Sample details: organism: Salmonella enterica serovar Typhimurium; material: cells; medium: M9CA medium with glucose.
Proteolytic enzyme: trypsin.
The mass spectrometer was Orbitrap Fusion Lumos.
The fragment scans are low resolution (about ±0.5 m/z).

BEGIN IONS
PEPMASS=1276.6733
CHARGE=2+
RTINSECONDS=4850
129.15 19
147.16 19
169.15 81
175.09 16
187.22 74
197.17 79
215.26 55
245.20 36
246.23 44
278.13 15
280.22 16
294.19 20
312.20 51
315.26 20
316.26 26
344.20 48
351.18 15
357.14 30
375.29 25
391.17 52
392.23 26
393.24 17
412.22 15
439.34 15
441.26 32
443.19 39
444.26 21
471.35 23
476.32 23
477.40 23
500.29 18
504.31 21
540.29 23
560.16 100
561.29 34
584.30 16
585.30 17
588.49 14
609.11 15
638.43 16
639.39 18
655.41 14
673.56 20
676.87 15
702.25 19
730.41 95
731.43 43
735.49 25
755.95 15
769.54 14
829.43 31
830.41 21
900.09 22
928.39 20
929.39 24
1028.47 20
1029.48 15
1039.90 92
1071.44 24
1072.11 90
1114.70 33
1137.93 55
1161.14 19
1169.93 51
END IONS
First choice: TIPVPM[Oxidation]VVGHEYVGEVVGIGQEVK
Assignment confidence: secure, 99%
Formula: C115H186N28O35S
Backbone bonds with an ion: 13 of 23
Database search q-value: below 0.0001
Observed mass: 2551.332 Da
Residues the ladder does not order: T1-I2, V4-M6, V8-V13, G14-E15, G20-Q21
Interpreted peaks:
m/z 129.15: y1-H2O
m/z 147.16: y1
m/z 187.22: a2
m/z 197.17: b2-H2O
m/z 215.26: b2
m/z 246.23: y2
m/z 294.19: b3-H2O
m/z 312.20: b3
m/z 357.14: y3-H2O
m/z 375.29: y3
m/z 560.16: y5
m/z 561.29: y5 13C
m/z 655.41: b6
m/z 673.56: y6
m/z 730.41: y7
m/z 731.43: y7 13C
m/z 829.43: y8
m/z 830.41: y8 13C
m/z 900.09: y17++
m/z 928.39: y9
m/z 1114.70: y11
m/z 1169.93: y22++